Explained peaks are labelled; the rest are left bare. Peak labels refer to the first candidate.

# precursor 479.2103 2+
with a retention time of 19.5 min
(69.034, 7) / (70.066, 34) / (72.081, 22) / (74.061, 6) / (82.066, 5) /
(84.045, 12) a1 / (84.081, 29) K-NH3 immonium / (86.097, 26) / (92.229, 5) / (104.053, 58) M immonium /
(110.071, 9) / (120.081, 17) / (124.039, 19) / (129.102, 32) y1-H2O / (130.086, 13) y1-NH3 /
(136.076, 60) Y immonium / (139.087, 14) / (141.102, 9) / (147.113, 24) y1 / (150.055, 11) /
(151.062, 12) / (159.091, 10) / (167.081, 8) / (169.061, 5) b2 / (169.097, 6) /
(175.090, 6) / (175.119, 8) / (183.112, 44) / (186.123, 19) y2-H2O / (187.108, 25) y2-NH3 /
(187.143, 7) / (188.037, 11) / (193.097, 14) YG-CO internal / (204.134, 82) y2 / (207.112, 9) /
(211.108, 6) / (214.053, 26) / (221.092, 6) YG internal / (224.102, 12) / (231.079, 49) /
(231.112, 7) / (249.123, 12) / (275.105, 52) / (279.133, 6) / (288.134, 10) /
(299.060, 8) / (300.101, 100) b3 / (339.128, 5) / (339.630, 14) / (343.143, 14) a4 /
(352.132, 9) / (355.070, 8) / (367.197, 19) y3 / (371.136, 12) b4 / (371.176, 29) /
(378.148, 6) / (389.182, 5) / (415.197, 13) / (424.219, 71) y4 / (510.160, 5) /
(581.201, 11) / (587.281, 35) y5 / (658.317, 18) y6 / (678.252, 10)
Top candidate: [Gln->pyro-Glu]-QGMAYGYGK
Est. probability: 99%
Could also be: none found
Mods: cyclisation to pyroglutamate on the N-terminus
Elemental formula: C43H60N10O13S
Mass error: -0.2 ppm
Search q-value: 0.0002
Source protein: Larval serum protein 1 alpha chain (Lsp1alpha, P11995)
Taxon: Drosophila melanogaster
Neutral mass: 956.406 Da
Stretches of unproven order: Q1-G2

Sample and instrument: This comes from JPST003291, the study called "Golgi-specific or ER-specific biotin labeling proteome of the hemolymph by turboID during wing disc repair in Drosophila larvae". Organism: Drosophila melanogaster. Conditions of this sample: material: larval hemolymph; genotype: fat body Mgat2-V5-TurboID (Golgi-targeted); treatment: wing disc ablation. Digest: trypsin. Precursors were fragmented using HCD; instrument: Q Exactive.